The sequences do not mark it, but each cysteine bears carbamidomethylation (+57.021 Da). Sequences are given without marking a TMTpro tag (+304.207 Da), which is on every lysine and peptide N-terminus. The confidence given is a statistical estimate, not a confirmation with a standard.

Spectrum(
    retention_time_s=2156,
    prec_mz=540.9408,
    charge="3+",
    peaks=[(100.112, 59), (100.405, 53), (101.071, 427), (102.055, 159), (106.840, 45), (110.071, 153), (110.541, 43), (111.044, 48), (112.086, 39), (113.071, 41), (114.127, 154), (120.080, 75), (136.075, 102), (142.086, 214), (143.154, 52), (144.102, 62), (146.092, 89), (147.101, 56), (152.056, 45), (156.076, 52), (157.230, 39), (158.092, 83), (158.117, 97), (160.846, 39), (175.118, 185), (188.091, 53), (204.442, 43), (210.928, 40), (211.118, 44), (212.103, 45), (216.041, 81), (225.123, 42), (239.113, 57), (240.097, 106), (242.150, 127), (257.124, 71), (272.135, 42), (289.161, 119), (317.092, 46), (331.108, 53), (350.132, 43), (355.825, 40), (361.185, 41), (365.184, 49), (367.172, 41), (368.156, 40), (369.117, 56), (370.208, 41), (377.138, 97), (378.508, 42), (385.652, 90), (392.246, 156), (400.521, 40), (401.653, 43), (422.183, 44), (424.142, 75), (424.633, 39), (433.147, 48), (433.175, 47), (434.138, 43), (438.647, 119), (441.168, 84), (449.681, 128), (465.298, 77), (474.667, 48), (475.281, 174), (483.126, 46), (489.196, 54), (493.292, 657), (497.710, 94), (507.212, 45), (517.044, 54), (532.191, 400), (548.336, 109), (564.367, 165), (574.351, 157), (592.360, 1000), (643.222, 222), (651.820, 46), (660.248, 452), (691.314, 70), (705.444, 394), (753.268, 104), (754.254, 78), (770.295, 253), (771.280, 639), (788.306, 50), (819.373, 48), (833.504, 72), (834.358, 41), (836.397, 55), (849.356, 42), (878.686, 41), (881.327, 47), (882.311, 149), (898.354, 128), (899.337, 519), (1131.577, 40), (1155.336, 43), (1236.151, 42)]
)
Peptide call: STVLQQQY(ph)NR
Probability: 99%
PTMs: phosphorylation on Y8
Intensity explained: 56%
Protein's organism: Homo sapiens
Observed mass: 1619.801 Da
Assignments: 101.07 is imm Q; 112.09 is imm R-NH3; 136.08 is imm Y; 158.09 is y1-NH3; 175.12 is y1; 216.04 is imm Y(ph); 242.15 is int(LQ); 257.12 is int(QQ); 272.14 is y2-NH3; 289.16 is y2; 370.21 is int(LQQ); 392.25 is b1; 465.30 is a2; 475.28 is b2-H2O; 493.29 is b2; 532.19 is y3; 564.37 is a3; 574.35 is b3-H2O; 592.36 is b3; 643.22 is y4-NH3; 660.25 is y4; 705.44 is b4; 771.28 is y5-NH3; 788.31 is y5; 833.50 is b5; 899.34 is y6-NH3

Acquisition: Origin (species): Homo sapiens. Conditions of this sample: material: pancreatic cancer cells. Peptides were generated by digestion with trypsin. Setup: Orbitrap Exploris 480, HCD.